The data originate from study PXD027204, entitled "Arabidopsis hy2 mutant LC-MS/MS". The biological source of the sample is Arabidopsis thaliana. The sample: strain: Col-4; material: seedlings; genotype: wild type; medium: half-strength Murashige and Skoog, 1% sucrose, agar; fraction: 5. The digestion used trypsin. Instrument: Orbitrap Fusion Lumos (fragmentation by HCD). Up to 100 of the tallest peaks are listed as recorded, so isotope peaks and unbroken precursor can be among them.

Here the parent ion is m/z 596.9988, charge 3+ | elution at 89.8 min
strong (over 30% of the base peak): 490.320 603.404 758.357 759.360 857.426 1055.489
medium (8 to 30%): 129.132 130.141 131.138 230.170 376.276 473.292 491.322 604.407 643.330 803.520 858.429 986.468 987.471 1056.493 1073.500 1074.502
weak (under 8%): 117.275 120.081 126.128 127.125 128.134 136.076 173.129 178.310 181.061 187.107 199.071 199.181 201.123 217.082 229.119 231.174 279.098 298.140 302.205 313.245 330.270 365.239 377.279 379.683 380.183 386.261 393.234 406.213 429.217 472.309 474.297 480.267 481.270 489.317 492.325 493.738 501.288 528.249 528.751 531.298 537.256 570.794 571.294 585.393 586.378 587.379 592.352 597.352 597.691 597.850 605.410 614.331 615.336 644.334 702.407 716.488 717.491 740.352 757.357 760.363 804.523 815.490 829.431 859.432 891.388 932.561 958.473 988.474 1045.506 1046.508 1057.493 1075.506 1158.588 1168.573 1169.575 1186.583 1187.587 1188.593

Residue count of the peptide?
11 residues in total.

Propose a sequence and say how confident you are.
(tmt)-YSYDVESLINK(tmt)
Probability correct: 99%

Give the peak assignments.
{"376.276": "y1", "490.320": "y2", "603.404": "y3", "302.205": "y3++", "716.488": "y4", "803.520": "y5", "932.561": "y6", "393.234": "b1", "480.267": "b2", "643.330": "b3", "758.357": "b4", "857.426": "b5", "986.468": "b6", "1073.500": "b7", "1186.583": "b8", "472.309": "y2-H2O", "473.292": "y2-NH3", "585.393": "y3-H2O", "586.378": "y3-NH3", "740.352": "b4-H2O", "1055.489": "b7-H2O", "1168.573": "b8-H2O", "365.239": "a1", "615.336": "a3", "829.431": "a5", "958.473": "a6", "1045.506": "a7", "1158.588": "a8", "173.129": "SL-CO internal", "199.071": "ES-H2O internal", "201.123": "SL internal", "217.082": "ES internal", "229.119": "VE internal", "279.098": "YD internal", "136.076": "imm. Y", "230.170": "tag ion", "126.128": "reporter", "127.125": "reporter", "128.134": "reporter", "129.132": "reporter", "130.141": "reporter", "131.138": "reporter", "231.174": "tag ion M+1", "377.279": "y1 M+1", "474.297": "y2-NH3 M+1", "481.270": "b2 M+1", "491.322": "y2 M+1", "492.325": "y2 M+2", "587.379": "y3-NH3 M+1", "604.407": "y3 M+1", "605.410": "y3 M+2", "644.334": "b3 M+1", "717.491": "y4 M+1", "759.360": "b4 M+1", "760.363": "b4 M+2", "804.523": "y5 M+1", "858.429": "b5 M+1", "859.432": "b5 M+2", "987.471": "b6 M+1", "988.474": "b6 M+2", "1046.508": "a7 M+1", "1056.493": "b7-H2O M+1", "1057.493": "b7-H2O M+2", "1074.502": "b7 M+1", "1075.506": "b7 M+2", "1169.575": "b8-H2O M+1", "1187.587": "b8 M+1", "1188.593": "b8 M+2"}

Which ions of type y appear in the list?
y1, y2, y3, y4, y5 and y6.

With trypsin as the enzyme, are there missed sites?
The peptide contains none.

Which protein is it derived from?
Pentatricopeptide repeat-containing protein At1g74850, chloroplastic (PTAC2, Q9S7Q2), residues 72 to 82; it is shared, with other genes numbering 1.